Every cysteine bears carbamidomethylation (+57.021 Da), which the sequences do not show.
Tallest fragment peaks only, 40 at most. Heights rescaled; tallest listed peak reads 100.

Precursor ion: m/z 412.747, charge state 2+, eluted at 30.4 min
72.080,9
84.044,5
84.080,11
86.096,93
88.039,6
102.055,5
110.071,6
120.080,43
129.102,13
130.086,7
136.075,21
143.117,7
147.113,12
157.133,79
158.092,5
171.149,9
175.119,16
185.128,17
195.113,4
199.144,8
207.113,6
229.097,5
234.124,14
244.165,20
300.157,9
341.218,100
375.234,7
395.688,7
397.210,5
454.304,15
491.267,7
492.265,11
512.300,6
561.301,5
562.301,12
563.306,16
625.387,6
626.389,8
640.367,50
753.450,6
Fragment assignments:
y1 147.113
y2 244.165
y3 341.218
y4 454.304
y6 640.367
y7 753.450
b2 185.128
y1-H2O 129.102
y1-NH3 130.086
a2 157.133
internal PP 195.113
internal LGE 300.157
internal GELP 397.210
E-H2O immonium 84.044
K-NH3 immonium 84.080
L/I immonium 86.096
E immonium 102.055
Leading candidate: ALGELPPK
ID confidence: very high, 99%
Molecular formula: C38H65N9O11
Calculated monoisotopic mass: 823.4804 Da
Share of listed intensity explained: 65%
Cleavages seen: 6 of 7
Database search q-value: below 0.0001
Protein: Integral membrane protein, DUF56 family protein, putative (TGME49_315930, A0A125YV30)
Position in protein: 145-152
Neutral mass: 823.479 Da

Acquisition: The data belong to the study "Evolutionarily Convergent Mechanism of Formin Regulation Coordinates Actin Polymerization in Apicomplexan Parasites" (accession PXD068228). Source organism: Toxoplasma gondii ME49. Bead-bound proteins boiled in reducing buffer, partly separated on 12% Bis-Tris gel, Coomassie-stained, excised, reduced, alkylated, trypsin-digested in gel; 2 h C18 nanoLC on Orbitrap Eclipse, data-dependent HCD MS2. Recorded for this sample: strain: ME49; extract: in-gel tryptic digest. Digestion protease: trypsin. The data come from Orbitrap Eclipse.